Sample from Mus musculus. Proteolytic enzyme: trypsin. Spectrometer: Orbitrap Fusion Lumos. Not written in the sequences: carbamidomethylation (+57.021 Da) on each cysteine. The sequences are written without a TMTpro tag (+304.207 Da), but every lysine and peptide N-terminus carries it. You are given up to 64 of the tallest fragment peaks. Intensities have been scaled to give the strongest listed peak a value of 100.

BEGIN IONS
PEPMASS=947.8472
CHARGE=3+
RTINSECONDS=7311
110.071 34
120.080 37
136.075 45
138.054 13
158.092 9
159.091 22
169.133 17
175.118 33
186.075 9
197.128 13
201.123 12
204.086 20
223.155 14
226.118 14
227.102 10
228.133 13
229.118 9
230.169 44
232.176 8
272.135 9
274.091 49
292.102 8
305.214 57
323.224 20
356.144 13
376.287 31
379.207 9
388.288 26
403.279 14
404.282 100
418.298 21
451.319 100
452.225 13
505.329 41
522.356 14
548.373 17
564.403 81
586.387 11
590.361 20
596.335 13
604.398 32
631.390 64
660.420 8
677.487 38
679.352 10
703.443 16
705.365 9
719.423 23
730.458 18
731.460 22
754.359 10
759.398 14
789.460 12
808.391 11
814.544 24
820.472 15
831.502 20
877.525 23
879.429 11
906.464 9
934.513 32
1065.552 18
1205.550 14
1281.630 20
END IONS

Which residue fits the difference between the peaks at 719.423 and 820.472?
The peaks are 101.049 apart, matching threonine (T) with residue mass 101.048.

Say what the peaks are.
110.071 (Imm-H) | 136.075 (Imm-Y) | 201.123 (internal-TV) | 228.133 (internal-LN) | 229.118 (internal-DL) | 305.214 (cleaved tag) | 376.287 (a1+) | 379.207 (internal-LQH) | 404.282 (b1+) | 451.319 (y1+) | 505.329 (b2+) | 564.403 (y2+) | 586.387 (b3-H2O+) | 604.398 (b3+) | 677.487 (y3+) | 719.423 (b4+) | 814.544 (y4+) | 820.472 (b5+) | 934.513 (b6+) | 1065.552 (b7+) | 1281.630 (b9+)

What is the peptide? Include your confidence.
VTVN[Deamidated]TNMTDLNDYLQHILK
Chance of being right: 0.99

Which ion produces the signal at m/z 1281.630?
The ion observed at m/z 1281.630 is b9+. It represents the first 9 residues (VTVNTNMTD), charge 1+.

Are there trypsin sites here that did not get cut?
Zero.